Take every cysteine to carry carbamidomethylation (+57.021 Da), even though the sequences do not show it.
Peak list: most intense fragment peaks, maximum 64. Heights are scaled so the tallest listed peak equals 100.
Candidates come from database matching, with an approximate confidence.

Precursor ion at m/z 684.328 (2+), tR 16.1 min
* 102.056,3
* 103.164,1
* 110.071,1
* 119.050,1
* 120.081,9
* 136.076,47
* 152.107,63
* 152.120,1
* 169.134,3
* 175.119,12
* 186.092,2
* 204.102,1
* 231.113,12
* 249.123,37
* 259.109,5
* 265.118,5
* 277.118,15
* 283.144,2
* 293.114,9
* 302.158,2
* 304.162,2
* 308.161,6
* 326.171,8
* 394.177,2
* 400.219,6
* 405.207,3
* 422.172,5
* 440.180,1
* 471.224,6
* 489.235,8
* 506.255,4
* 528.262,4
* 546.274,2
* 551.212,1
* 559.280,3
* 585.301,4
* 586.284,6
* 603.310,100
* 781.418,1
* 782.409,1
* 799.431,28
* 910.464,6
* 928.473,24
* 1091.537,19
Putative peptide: EFYEK[+68.0262]PTTER (99%)
Modified residues: crotonylation on K5
Elemental formula: C62H90N14O21
Theoretical neutral mass: 1366.6405 Da
Protein match: Small ribosomal subunit protein bS21 (rpsU, P68681)
Protein's organism: Escherichia coli
Residues the ladder does not order: E1-F2
Fragment ions: 102.056 [a1], 120.081 [imm(F)], 136.076 [imm(Y)], 175.119 [y1], 249.123 [a2], 259.109 [b2-H2O], 265.118 [internal-YE-CO], 277.118 [b2], 293.114 [internal-YE], 302.158 [y5++], 304.162 [y2], 308.161 [internal-EK[+68.0262]-H2O], 326.171 [internal-EK[+68.0262]], 400.219 [y6++], 405.207 [y3], 422.172 [b3-H2O], 440.180 [b3], 489.235 [y4-NH3], 506.255 [y4], 546.274 [y8++], 551.212 [b4-H2O], 585.301 [y5-H2O], 586.284 [y5-NH3], 603.310 [y5], 781.418 [y6-H2O], 782.409 [y6-NH3], 799.431 [y6], 910.464 [y7-H2O], 928.473 [y7], 1091.537 [y8]

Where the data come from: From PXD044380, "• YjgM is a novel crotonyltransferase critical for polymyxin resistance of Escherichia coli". Sample species: Escherichia coli. Whole-cell protein digested with trypsin; crotonyl-lysine peptides enriched with anti-crotonyl resin; nanoLC on a 15 cm C18 column with a 40 min gradient; NSI Q Exactive Plus MS/MS. Sample details: material: whole-cell protein; genotype: wild type; extract: crotonyl-lysine peptide enrichment. The enzyme used for digestion was trypsin. Spectra were acquired by HCD fragmentation.